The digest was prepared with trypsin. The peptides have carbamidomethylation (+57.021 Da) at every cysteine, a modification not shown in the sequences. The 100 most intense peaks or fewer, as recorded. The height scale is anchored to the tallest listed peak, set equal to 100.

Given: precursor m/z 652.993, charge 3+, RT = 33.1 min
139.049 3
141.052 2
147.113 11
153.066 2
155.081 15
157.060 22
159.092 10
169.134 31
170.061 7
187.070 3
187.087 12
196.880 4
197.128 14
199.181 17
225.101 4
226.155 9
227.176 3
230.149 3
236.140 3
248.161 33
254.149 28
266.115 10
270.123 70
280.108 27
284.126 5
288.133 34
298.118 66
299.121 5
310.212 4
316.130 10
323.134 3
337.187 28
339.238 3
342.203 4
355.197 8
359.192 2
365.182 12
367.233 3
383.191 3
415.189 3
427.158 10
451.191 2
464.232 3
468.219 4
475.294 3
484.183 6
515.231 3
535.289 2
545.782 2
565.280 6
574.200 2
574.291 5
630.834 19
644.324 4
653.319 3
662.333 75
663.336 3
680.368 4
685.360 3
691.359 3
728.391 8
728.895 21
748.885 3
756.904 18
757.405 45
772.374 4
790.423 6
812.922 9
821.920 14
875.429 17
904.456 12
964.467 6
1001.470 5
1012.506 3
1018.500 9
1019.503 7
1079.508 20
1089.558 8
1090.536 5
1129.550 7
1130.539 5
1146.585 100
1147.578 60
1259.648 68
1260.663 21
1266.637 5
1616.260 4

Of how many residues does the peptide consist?
18 residues.

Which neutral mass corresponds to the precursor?
Subtract 1.00728 from the m/z and multiply the result by 3: 1955.957 Da.

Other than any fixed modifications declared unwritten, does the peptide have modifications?
No, there is none to report.

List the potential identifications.
EWEGPVLGANNKPTSETK [confident, 99%]

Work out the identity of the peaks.
1146.59 [y11] | 662.33 [y6] | 1259.65 [y12] | 298.12 [b2-H2O] | 288.13 [a2] | 248.16 [y2] | 169.13 [int PV-CO] | 254.15 [int GPV] | 1260.66 [y12 isotope] | 756.90 [y15++] | 155.08 [int GP] | 197.13 [int PV] | 904.46 [y8] | 147.11 [y1] | 159.09 [Imm-W] | 266.12 [int EGP-H2O] | 316.13 [b2] | 427.16 [b3-H2O] | 812.92 [y16-NH3++] | 1018.50 [y9] | 226.16 [int KP] | 728.39 [y14++] | 1089.56 [y10] | 1129.55 [y11-NH3] | 1019.50 [y9 isotope] | 484.18 [b4-H2O] | 565.28 [y5] | 790.42 [y7] | 1001.47 [y9-NH3] | 284.13 [int EGP] | 299.12 [b2-H2O isotope] | 310.21 [int PVL] | 644.32 [y6-H2O] | 230.15 [y2-H2O] | 367.23 [int GPVL] | 464.23 [y4] | 383.19 [int EGPV] | 187.07 [int EG] | 663.34 [y6 isotope] | 359.19 [y3-H2O]